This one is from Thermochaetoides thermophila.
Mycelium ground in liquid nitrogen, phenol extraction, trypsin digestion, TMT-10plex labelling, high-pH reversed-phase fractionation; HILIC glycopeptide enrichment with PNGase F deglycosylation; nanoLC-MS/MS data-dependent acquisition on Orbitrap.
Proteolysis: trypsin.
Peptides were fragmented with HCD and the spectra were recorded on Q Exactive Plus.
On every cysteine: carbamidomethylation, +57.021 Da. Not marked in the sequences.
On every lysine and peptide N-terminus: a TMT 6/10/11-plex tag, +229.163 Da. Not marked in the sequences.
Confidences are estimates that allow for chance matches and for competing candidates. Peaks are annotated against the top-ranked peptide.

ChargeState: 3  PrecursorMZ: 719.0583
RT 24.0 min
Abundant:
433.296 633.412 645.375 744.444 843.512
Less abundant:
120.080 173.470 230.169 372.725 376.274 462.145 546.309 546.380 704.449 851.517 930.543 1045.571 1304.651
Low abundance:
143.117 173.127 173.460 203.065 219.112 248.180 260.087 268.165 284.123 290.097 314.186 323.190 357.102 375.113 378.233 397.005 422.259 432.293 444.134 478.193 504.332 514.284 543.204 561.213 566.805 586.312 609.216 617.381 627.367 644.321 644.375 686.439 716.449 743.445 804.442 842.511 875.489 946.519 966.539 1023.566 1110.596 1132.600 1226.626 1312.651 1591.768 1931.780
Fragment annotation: 376.274 [y1], 433.296 [y2], 546.380 [y3], 633.412 [y4], 704.449 [y5], 851.517 [y6], 966.539 [y7], 1023.566 [y8], 1110.596 [y9], 1312.651 [y11], 546.309 [b4], 645.375 [b5], 744.444 [b6], 843.512 [b7], 930.543 [b8], 1045.571 [b9], 1132.600 [b10], 1304.651 [b12], 686.439 [y5-H2O], 627.367 [b5-H2O], 1591.768 [b15-H2O], 617.381 [a5], 716.449 [a6], 203.065 [SD internal], 219.112 [FA internal], 260.087 [DSG internal], 290.097 [SDS internal], 375.113 [DSGD internal], 120.080 [Imm-F], 230.169 [tag ion]
Putative IDs:
#1 ASGTVVVSDSGDFASIGK	99%
Elemental formula: C88[13C]8H157N21[15N]2O32
Monoisotopic mass: 2154.1574 Da
Error: -2.0 ppm
Intensity explained: 82%
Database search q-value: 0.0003
From protein: Transaldolase (CTHT_0013420, G0S1F6)
Measured neutral mass: 2154.153 Da